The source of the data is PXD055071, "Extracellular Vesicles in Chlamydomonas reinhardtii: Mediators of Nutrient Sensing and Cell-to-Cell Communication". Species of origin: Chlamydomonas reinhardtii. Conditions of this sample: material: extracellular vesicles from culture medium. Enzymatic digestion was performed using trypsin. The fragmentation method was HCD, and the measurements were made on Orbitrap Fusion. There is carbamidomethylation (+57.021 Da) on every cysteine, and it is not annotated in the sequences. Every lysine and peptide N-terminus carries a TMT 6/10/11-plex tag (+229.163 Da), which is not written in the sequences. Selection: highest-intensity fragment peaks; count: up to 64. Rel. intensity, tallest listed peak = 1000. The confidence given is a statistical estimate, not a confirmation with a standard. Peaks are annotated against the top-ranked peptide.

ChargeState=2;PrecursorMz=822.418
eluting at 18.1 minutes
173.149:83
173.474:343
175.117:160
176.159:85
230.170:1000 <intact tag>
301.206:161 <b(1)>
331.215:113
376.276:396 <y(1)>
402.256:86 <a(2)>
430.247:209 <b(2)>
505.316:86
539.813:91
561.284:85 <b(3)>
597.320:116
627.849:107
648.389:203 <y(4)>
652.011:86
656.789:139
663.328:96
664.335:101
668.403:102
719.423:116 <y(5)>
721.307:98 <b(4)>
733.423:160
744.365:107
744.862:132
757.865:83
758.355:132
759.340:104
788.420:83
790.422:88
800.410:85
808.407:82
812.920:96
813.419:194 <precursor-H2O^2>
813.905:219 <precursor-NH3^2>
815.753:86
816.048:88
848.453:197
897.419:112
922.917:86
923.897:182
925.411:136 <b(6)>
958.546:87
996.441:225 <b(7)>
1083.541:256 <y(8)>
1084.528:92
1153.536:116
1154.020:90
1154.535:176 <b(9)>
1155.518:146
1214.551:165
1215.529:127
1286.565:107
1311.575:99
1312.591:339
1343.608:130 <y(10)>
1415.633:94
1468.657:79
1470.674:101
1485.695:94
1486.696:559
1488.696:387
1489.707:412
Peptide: AEMCGFASANK
Assignment confidence: 0.99
Modified residues: only the fixed ones; Intensity explained: 35%; Precursor neutral mass: 1642.821 Da; Order not fixed by the main ion series: G5-F6, S8-A9